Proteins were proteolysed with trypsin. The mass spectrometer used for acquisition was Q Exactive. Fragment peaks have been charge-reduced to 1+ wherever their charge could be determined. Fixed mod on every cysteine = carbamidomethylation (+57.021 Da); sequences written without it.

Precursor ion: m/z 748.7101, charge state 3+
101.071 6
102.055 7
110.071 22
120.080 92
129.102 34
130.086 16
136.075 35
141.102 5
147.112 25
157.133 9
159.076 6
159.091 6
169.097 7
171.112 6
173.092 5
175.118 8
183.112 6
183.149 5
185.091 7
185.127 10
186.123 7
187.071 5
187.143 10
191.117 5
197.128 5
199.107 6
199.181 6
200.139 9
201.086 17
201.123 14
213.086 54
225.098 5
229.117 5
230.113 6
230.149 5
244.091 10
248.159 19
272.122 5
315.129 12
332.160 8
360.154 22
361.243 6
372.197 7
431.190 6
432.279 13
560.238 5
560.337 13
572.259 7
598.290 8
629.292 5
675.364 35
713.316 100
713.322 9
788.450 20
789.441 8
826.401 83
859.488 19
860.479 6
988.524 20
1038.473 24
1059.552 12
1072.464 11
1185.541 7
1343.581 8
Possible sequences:
* SRQPEDIPDFAEAIDQALTK | 0.99
Mods: none; Elemental formula: C97H154N26O35; Bonds covered: 15 of 19; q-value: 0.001; Order not fixed by the main ion series: S1-Q3, P4-E5, P8-D9
Interpreted peaks: y1 147.112; y2 248.159; y3 361.243; y4 432.279; y5 560.337; y6 675.364; y7 788.450; y8 859.488; y9 988.524; b3 372.197; b5 598.290; b6 713.322; b7 826.401; b9 1038.473; b10 1185.541; y1-H2O 129.102; y1-NH3 130.086; y2-H2O 230.149; int(AI-CO) 157.133; int(AE-CO) 173.092; int(PD-CO) 185.091; int(AI) 185.127; int(AE) 201.086; int(DI-CO) 201.123; int(PD) 213.086; int(DI) 229.117; int(DQ) 244.091; int(AEA) 272.122; int(DQA) 315.129; int(PDF) 360.154; int(PDFA) 431.190; imm Q 101.071; imm E 102.055; imm F 120.080